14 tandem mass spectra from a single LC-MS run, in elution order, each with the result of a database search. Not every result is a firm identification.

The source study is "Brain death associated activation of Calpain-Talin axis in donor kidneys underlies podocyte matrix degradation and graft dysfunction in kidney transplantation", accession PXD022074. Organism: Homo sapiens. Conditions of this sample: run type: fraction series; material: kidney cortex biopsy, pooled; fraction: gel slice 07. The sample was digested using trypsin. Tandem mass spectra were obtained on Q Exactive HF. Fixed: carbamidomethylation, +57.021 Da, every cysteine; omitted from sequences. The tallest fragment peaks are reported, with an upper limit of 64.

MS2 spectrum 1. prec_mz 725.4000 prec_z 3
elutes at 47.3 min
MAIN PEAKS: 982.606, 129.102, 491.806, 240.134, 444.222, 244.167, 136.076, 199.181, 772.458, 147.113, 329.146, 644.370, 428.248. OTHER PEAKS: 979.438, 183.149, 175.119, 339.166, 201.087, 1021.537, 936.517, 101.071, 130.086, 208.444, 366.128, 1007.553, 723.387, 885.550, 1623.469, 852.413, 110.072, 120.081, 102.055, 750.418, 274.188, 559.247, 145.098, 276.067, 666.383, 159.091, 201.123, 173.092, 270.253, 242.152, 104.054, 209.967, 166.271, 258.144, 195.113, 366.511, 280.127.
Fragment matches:
- 102.055: a1
- 129.102: y1-H2O
- 130.086: y1-NH3
- 136.076: imm Y
- 147.113: y1
- 201.123: internal LS
- 240.134: b2-H2O
- 258.144: b2
- 366.128: internal SYD
- 491.806: y10++
- 644.370: y7
- 772.458: y8
- 885.550: y9
- 979.438: b8
- 982.606: y10
Peptide call: EKENLSYDLVPLKNGGVGIK picked at isotope +1
Certainty: highly likely
Protein's organism: Homo sapiens

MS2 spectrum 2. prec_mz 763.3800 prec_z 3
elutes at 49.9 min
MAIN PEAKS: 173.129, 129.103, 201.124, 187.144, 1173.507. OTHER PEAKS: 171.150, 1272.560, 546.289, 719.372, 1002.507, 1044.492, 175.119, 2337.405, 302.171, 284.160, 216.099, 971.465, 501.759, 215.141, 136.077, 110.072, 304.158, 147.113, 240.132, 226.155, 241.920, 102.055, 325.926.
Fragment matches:
- 102.055: imm E
- 136.077: imm Y
- 173.129: a2
- 175.119: y1
- 187.144: internal TI-CO
- 201.124: b2
- 215.141: internal TI
- 284.160: b3-H2O
- 302.171: b3
- 304.158: y2
- 546.289: y4
- 1044.492: y17++
- 1173.507: y9
Peptide call: TVTIN[Deamidated]TEQKVSDFYDIEER
Certainty: about even
Alternative assignments: TVTINTEQKVSDFYDIEER picked at isotope +1, less likely; TVTINTEQ[Deamidated]KVSDFYDIEER, less likely
Protein's organism: Homo sapiens

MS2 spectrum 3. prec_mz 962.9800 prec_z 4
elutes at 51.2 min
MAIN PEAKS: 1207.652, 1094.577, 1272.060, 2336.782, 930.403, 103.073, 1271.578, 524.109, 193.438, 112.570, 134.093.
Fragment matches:
- 930.403: b15++
- 1094.577: y10
- 1207.652: y11
- 1271.578: b21++
Peptide call: YRYQDEDTPPQEHISPQITNEVIGPELVHVSEK picked at isotope +1
Certainty: about even

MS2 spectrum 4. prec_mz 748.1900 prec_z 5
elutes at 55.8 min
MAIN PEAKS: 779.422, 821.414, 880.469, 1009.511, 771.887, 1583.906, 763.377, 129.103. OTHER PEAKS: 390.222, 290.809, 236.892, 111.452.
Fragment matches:
- 129.103: y1-H2O
- 390.222: y7++
- 763.377: b13-NH3++
- 771.887: b13++
- 779.422: y7
- 821.414: b14++
- 880.469: y8
- 1009.511: y9
Peptide call: LDRENISEYHLTAVIVDKDTGENLETPSSFTIK picked at isotope +2
Certainty: about even

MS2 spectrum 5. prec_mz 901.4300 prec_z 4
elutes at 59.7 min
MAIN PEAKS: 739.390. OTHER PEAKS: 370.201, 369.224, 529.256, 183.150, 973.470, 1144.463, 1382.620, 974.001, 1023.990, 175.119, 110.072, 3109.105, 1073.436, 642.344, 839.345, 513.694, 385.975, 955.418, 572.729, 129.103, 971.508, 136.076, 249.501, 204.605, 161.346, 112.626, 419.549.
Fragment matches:
- 110.072: imm H
- 136.076: imm Y
- 175.119: y1
- 369.224: y3
- 370.201: y6++
- 529.256: y4
- 572.729: b11++
- 642.344: y5
- 739.390: y6
- 973.470: b18++
- 1073.436: b10
- 1144.463: b11
Peptide call: AQNSHGEDYAAPLELHVLVMDENDNVPICPPR picked at isotope +2
Certainty: more likely than not
Alternative assignments: AQNSHGEDYAAPLELHVLVMDEN[Deamidated]DNVPICPPR picked at isotope +1, less likely; AQNSHGEDYAAPLELHVLVMDENDN[Deamidated]VPICPPR picked at isotope +1, less likely
Protein's organism: Homo sapiens

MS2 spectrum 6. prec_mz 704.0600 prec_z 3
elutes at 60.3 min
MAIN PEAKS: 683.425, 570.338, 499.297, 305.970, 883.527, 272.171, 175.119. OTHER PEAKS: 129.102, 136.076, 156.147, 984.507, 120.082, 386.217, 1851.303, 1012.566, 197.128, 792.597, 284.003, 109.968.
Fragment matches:
- 175.119: y1
- 197.128: internal PV
- 272.171: y2
- 386.217: y3
- 499.297: y4
- 570.338: y5
- 683.425: y6
- 883.527: y8
- 984.507: b10
- 1012.566: y9
Peptide call: APVLSKDSADIESILALNPR picked at isotope +1
Certainty: highly likely
Protein's organism: Homo sapiens

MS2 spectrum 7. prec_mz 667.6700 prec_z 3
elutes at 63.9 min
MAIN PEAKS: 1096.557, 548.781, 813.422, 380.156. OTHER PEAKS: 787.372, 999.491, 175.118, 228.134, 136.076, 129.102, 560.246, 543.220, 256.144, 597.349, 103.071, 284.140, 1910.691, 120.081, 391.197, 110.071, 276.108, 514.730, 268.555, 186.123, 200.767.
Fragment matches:
- 120.081: imm F
- 136.076: imm Y
- 175.118: y1
- 228.134: internal LN
- 256.144: internal PW-CO
- 284.140: internal PW
- 391.197: internal YLN
- 548.781: y8++
- 560.246: b6-H2O
- 597.349: y4
- 787.372: b8-H2O
- 813.422: y6
- 1096.557: y8
Peptide call: QGAGTYLNVPWSEFFKR picked at isotope +1
Certainty: more likely than not
Alternative assignments: QGAGTYLN[Deamidated]VPWSEFFKR, less likely
Protein's organism: Homo sapiens

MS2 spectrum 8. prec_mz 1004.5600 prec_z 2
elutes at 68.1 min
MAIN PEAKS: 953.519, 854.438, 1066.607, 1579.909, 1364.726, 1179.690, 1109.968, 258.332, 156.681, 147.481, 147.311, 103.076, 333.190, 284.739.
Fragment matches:
- 333.190: y3
- 953.519: y9
- 1066.607: y10
- 1179.690: y11
Peptide call: VGSGGATLNALLVAAEHLSAR picked at isotope +1
Certainty: highly likely
Protein's organism: Homo sapiens

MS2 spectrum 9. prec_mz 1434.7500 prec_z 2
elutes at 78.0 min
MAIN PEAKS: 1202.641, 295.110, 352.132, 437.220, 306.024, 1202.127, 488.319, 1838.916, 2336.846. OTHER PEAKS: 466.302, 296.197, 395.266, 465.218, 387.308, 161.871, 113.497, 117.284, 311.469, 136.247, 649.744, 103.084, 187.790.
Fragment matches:
- 295.110: b2
- 296.197: internal PVV
- 352.132: b3
- 395.266: internal PVVV
- 437.220: a4
- 465.218: b4
- 466.302: internal PVVVA
- 488.319: y4
- 1202.127: y22++
- 1838.916: y16
Peptide call: M[Oxidation]FGIPVVVAVNAFKTDTESELDLISR picked at isotope +1
Certainty: about even

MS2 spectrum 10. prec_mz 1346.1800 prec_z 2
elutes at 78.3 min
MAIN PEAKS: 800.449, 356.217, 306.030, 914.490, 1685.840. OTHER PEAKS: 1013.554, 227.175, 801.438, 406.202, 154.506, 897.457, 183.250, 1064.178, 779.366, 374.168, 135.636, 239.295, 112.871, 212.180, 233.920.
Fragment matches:
- 227.175: b2
- 356.217: b3
- 800.449: y7
- 897.457: y8-NH3
- 914.490: y8
- 1013.554: y9
Peptide call: LLEIYEMLGEEEDIVNPSNELIK picked at isotope +1
Certainty: highly likely
Protein's organism: Homo sapiens

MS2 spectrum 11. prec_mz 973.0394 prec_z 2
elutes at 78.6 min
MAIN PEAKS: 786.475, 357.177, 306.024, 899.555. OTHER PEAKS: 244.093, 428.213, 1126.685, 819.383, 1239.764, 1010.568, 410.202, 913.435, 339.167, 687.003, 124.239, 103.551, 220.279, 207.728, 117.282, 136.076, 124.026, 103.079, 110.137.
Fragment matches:
- 136.076: imm Y
- 244.093: b2
- 339.167: b3-H2O
- 357.177: b3
- 410.202: b4-H2O
- 428.213: b4
- 786.475: y8
- 819.383: b7
- 899.555: y9
- 1126.685: y11
- 1239.764: y12
Peptide call: [Acetyl]-SNLAYDIVQLPTGLTGIK
Certainty: about even

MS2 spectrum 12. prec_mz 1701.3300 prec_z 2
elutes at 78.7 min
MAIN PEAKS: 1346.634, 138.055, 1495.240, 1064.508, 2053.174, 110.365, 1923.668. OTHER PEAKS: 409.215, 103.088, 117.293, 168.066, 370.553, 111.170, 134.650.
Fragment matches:
- 409.215: y3
- 1064.508: y9
- 1346.634: y12
Peptide call: LGPGSPPGVWVCSTDMLLSVPANPGISWDSFR picked at isotope +2
Certainty: about even

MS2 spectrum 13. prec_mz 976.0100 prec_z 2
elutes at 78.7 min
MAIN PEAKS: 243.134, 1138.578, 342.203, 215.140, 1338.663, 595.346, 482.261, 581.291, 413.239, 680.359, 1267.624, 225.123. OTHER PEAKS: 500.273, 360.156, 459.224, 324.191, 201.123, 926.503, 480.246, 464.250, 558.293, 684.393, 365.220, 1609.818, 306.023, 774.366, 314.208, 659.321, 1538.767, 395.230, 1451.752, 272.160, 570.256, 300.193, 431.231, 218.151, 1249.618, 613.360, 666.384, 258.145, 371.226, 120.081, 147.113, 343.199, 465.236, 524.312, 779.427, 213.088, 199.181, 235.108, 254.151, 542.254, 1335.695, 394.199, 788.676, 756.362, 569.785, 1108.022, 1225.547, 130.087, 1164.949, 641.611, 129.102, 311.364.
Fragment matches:
- 120.081: imm F
- 129.102: y1-H2O
- 130.087: y1-NH3
- 147.113: y1
- 201.123: y2-NH3
- 213.088: internal PD
- 215.140: a2
- 218.151: y2
- 225.123: b2-H2O
- 243.134: b2
- 254.151: internal ASL-H2O
- 258.145: internal VAS
- 272.160: internal ASL
- 300.193: internal VVT
- 314.208: a3
- 324.191: b3-H2O
- 342.203: b3
- 343.199: internal ASLA
- 360.156: internal PDF
- 365.220: y3
- 371.226: internal LVAS
- 395.230: b4-H2O
- 413.239: b4
- 459.224: internal PDFV
- 480.246: y4
- 482.261: b5-H2O
- 500.273: b5
- 558.293: internal PDFVV
- 581.291: y5
- 595.346: b6-H2O
- 613.360: b6
- 666.384: b7-H2O
- 680.359: y6
- 684.393: b7
- 779.427: y7
- 926.503: y8
- 1138.578: y10
- 1249.618: y11-H2O
- 1267.624: y11
- 1338.663: y12
- 1451.752: y13
- 1538.767: y14
- 1609.818: y15
Peptide call: [Acetyl]-SLVASLAEPDFVVTDFAK
Certainty: highly likely
Protein's organism: Homo sapiens

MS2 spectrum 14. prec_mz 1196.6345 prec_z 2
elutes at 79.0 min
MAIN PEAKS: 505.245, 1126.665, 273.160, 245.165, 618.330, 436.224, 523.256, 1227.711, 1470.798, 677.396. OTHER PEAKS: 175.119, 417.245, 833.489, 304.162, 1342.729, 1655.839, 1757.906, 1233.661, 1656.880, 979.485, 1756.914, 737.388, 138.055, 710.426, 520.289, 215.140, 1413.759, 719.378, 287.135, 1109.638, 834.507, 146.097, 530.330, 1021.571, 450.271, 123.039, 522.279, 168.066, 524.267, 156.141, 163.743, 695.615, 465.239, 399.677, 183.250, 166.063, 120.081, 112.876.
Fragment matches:
- 120.081: imm F
- 175.119: y1
- 215.140: internal IT
- 245.165: a2
- 273.160: b2
- 287.135: y2-NH3
- 304.162: y2
- 417.245: y3
- 436.224: b3
- 450.271: internal PPVGV
- 505.245: b4-H2O
- 523.256: b4
- 530.330: y4
- 618.330: b5-H2O
- 677.396: y5
- 719.378: b6-H2O
- 737.388: b6
- 833.489: y7
- 979.485: b9
- 1109.638: y10-NH3
- 1126.665: y10
- 1227.711: y11
- 1342.729: y12
- 1413.759: y13
- 1470.798: y14
- 1756.914: y17
- 1757.906: y17 iso1
Peptide call: [Delta:H(2)C(2)]-VFYSITGQGADTPPVGVFIIER
Certainty: highly likely
Protein's organism: Homo sapiens